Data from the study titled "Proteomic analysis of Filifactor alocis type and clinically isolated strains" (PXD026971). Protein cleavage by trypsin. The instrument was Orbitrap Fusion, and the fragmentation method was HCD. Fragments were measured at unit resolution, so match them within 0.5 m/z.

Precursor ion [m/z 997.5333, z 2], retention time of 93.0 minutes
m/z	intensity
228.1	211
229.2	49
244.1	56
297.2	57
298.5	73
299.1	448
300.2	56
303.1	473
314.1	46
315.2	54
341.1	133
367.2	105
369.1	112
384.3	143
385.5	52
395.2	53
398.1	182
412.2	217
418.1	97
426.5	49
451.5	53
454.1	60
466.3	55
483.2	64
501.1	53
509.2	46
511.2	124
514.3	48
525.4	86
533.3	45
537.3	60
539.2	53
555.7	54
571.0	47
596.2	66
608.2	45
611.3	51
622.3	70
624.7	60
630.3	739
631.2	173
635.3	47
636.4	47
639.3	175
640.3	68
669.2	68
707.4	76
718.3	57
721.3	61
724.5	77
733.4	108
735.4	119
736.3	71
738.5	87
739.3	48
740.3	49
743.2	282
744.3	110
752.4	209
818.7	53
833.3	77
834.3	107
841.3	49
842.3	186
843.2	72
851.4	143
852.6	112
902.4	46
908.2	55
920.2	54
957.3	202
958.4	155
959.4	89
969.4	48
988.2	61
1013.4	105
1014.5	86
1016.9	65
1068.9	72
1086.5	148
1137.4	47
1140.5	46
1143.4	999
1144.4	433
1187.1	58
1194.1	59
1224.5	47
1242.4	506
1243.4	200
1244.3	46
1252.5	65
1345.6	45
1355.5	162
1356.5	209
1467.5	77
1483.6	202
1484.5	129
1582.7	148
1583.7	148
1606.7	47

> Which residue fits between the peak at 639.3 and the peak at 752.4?
The residue matching the gap of 113.1 is leucine or isoleucine (L/I), residue mass 113.1.

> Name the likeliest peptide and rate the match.
- LNAIVQLVGEDVLPDDQR [99%]

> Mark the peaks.
303.1: y2, 418.1: y3, 533.3: y4, 630.3: y5, 743.2: y6, 842.3: y7, 957.3: y8, 1086.5: y9, 1143.4: y10, 1242.4: y11, 1355.5: y12, 1483.6: y13, 1582.7: y14, 228.1: b2, 299.1: b3, 412.2: b4, 511.2: b5, 639.3: b6, 752.4: b7, 851.4: b8, 1224.5: y11-H2O, 733.4: y13-H2O^2+, 395.2: b4-NH3, 622.3: b6-NH3, 735.4: b7-NH3, 384.3: a4, 483.2: a5, 611.3: a6, 631.2: y5 13C, 640.3: b6 13C, 736.3: b7-NH3 13C, 744.3: y6 13C, 843.2: y7 13C, 958.4: y8 13C, 1144.4: y10 13C, 1243.4: y11 13C, 1484.5: y13 13C, 1583.7: y14 13C